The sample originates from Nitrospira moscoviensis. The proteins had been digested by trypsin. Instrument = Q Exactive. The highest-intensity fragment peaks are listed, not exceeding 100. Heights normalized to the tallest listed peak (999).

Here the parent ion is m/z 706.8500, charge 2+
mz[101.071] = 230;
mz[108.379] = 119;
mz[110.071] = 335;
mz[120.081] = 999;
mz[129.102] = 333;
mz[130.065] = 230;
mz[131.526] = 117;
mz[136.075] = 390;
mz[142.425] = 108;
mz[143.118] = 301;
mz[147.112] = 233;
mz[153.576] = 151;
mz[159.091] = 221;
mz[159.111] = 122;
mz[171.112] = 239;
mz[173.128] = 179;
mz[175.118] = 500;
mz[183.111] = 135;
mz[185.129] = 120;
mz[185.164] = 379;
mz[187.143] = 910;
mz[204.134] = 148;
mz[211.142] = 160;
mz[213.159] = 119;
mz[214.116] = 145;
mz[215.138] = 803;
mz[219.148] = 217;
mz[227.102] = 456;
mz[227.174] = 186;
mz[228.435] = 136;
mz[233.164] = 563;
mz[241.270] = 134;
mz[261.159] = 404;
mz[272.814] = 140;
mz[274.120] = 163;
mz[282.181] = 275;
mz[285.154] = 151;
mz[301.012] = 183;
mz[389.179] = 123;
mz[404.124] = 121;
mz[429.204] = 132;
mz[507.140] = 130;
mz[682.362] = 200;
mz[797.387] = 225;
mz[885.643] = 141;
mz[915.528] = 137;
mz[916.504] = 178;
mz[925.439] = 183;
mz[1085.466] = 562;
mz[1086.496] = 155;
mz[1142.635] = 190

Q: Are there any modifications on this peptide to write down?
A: Yes. On the peptide: carbamidomethylation on C4.

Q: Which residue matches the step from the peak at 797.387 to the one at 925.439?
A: Observed 128.052, residue mass 128.059, matched to glutamine (Q).

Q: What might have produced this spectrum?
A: TLIC[Carbamidomethyl]QDFAAAFR
ID confidence: secure

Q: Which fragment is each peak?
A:
120.08,Imm-F
187.14,a2
215.14,b2
1085.47,y9
175.12,y1
101.07,Imm-Q
797.39,y7
682.36,y6
925.44,y8
214.12,int AAA

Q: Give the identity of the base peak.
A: The signal at m/z 120.081 corresponds to Imm-F, namely the immonium ion of phenylalanine.